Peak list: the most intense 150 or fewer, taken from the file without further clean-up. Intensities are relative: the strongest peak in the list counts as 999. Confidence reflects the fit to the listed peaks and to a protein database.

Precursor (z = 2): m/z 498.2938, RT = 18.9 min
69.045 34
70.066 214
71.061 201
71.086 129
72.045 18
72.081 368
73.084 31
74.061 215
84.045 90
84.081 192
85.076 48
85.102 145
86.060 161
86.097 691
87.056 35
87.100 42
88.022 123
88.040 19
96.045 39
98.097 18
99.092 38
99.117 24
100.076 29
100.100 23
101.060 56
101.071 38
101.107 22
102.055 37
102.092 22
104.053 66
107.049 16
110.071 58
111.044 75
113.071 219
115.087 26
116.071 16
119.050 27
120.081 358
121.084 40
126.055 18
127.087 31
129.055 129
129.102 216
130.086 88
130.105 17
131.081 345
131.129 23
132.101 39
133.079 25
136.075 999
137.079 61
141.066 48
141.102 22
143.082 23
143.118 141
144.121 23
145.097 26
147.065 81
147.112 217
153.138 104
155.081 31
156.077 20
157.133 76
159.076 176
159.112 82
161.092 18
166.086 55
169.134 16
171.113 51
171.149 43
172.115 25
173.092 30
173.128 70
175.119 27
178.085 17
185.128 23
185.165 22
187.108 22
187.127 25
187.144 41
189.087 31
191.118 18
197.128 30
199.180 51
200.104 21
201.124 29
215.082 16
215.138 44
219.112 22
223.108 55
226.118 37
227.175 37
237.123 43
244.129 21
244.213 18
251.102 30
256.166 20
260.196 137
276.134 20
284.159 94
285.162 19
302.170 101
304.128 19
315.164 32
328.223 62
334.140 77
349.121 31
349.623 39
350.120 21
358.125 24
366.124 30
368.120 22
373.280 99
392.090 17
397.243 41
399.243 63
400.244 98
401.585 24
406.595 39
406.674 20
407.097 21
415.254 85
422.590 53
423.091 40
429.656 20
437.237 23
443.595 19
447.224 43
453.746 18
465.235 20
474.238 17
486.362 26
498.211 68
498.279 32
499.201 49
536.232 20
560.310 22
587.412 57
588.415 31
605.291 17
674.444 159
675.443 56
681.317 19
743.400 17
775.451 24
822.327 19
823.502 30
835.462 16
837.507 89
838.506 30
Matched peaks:
ion	m/z
y1 +K	147.11
y2 +I	260.20
y3 +L	373.28
y4 +L	486.36
y5 +T	587.41
y6 +S	674.44
y7 +Y	837.51
b2 +GT	159.08
y1-H2O	129.10
y1-NH3	130.09
b2-H2O	141.07
b3-H2O	304.13
b6-H2O	605.29
a2	131.08
int STL-H2O	284.16
int STL	302.17
int TLL	328.22
int STLL	415.25
int YSTL	465.24
imm T	74.06
imm K-NH3	84.08
imm L/I	86.10
imm K	101.11
imm Y	136.08
imm L/I+i	87.10
y1-H2O+i	130.11
imm Y+i	137.08
int STL-H2O+i	285.16
y5+i	588.42
y6+i	675.44
y7+i	838.51
Likeliest peptide: GTYSTLLIK
Confidence: 50%
Other contenders: GTYSTILIK (50%)
I/L variants: identical fragment masses.
Observed mass: 994.573 Da

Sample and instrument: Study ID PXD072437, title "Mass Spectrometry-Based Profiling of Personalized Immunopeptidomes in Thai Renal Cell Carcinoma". This sample is of Homo sapiens origin. Immunopeptidomes of renal cell carcinoma tumours from 13 patients were profiled to find tumour-specific HLA class I ligands and neoantigens. Patient exome sequencing gave personalised protein databases. Peptides were identified by database search and de novo sequencing, and each tumour's peptides were fractionated and run as a fraction series. Conditions of this sample: material: kidney tumour tissue; clinical group: renal cell carcinoma; extract: HLA class I immunopeptides (W6/32 immunoprecipitation); fraction: 3. These are peptides measured without any protease digest. Acquisition instrument: Q Exactive HF.